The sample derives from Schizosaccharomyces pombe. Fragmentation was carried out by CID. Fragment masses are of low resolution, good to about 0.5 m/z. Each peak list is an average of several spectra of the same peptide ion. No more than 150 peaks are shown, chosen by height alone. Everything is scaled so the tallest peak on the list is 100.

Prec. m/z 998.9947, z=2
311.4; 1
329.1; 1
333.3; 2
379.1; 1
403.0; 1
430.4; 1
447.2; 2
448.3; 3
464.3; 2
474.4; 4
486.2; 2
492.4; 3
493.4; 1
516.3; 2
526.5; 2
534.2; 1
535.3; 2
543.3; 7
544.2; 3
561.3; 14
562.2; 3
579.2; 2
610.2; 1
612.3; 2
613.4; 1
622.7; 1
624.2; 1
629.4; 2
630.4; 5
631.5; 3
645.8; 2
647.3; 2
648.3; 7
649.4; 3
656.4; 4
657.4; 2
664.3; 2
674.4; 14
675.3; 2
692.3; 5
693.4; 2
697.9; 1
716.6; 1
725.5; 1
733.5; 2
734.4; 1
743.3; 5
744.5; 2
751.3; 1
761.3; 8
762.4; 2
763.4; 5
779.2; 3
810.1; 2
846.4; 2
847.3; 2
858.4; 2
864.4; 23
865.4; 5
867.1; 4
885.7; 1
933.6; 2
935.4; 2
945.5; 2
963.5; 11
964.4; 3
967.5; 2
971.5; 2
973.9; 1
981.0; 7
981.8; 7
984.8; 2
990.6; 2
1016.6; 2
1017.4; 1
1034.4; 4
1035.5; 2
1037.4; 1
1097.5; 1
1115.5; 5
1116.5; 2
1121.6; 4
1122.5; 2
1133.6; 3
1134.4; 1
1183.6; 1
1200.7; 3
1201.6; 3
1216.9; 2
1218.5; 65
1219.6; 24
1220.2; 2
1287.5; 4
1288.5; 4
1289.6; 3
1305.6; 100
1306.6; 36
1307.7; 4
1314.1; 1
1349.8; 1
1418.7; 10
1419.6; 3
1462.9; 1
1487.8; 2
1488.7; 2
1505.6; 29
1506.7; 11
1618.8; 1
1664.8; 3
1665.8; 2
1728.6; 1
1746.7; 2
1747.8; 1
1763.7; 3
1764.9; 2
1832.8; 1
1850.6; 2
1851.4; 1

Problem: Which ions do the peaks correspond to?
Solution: y4 at 448.3, y7 +NNS at 763.4, y8 +T at 864.4, y11 +SAV at 1121.6, y12 +P at 1218.5, y13 +S at 1305.6, y14 +I at 1418.7, y15 +S at 1505.6, y18^2 +GGI at 867.1, b5 at 492.4, b7 +SI at 692.3, b8 +S at 779.2, b12 at 1133.6, b17 at 1664.8, b18 +V at 1763.7, y12-H2O at 1200.7, y12-NH3 at 1201.6, y13-H2O at 1287.5, y13-NH3 at 1288.5, y15-H2O at 1487.8, b5-H2O at 474.4, b7-H2O at 674.4, b8-H2O at 761.3, b12-H2O at 1115.5, b18-NH3 at 1746.7, a5 at 464.3, a7 at 664.3, b6-H2O or y11^2 at 561.3, y9 or b10 at 963.5, b7-H2O iso1 at 675.3, b7 iso1 at 693.4, b8-H2O iso1 at 762.4, y8 iso1 at 865.4, b12-H2O iso1 at 1116.5, y11 iso1 at 1122.5, b12 iso1 at 1134.4, y12 iso1 at 1219.6, y13-NH3 iso1 at 1289.6, y13 iso1 at 1306.6, y14 iso1 at 1419.6, y15 iso1 at 1506.7, b17 iso1 at 1665.8, b18-NH3 iso1 at 1747.8

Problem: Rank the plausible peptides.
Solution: YTGGISISPSAVTNNSDVSK (99%)

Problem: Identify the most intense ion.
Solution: m/z 1305.6 represents y13, namely the last 13 residues (SPSAVTNNSDVSK), charge 1+.

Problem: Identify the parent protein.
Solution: Presequence protease, mitochondrial (cym1, O42908), residues 624 to 643.

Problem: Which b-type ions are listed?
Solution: b5, b7, b8, b12, b17 and b18.

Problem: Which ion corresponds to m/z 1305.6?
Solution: At m/z 1305.6: y13, corresponding to the last 13 residues (SPSAVTNNSDVSK), charge 1+.